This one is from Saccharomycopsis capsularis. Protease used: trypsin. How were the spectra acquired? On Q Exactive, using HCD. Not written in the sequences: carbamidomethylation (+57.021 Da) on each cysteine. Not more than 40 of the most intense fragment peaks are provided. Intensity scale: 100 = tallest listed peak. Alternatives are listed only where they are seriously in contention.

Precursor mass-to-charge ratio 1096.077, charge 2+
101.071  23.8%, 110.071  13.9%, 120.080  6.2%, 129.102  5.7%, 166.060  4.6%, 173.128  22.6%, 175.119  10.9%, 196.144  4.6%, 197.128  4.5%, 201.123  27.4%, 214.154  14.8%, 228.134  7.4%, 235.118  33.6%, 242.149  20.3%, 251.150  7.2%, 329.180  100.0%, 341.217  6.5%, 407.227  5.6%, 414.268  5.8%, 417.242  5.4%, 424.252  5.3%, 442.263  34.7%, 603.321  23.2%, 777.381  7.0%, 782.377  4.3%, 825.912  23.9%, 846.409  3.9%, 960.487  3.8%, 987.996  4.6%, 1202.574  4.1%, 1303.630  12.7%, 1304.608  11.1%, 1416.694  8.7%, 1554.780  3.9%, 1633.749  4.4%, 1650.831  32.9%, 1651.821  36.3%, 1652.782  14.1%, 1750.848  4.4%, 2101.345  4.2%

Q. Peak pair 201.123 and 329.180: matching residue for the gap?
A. Gap of 128.057 observed, consistent with residue mass 128.059 for glutamine (Q).

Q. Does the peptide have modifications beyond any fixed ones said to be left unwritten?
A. No, there is none to report.

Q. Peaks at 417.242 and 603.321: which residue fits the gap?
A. gap=186.079; residue=tryptophan (W); residue mass=186.079

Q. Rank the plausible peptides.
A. TVQIVPHLTNEIQDWIER - 99%

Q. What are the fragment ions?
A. 101.071: imm(Q); 110.071: imm(H); 173.128: a2; 175.119: y1; 197.128: int VP; 201.123: b2; 214.154: int QI-CO; 228.134: int VQ; 235.118: int PH; 242.149: int QI; 251.150: int HL; 329.180: b3; 341.217: int VQI; 414.268: a4; 417.242: y3; 424.252: b4-H2O; 442.263: b4; 603.321: y4; 777.381: y12 2+; 825.912: y13 2+; 846.409: y6; 1202.574: y9; 1303.630: y10; 1416.694: y11; 1650.831: y13; 1651.821: y13 M+1

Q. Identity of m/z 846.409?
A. Peak m/z 846.409 -> y6: the last 6 residues (QDWIER), charge 1+.

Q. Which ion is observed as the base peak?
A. It is b3 at m/z 329.180: the first 3 residues (TVQ), charge 1+.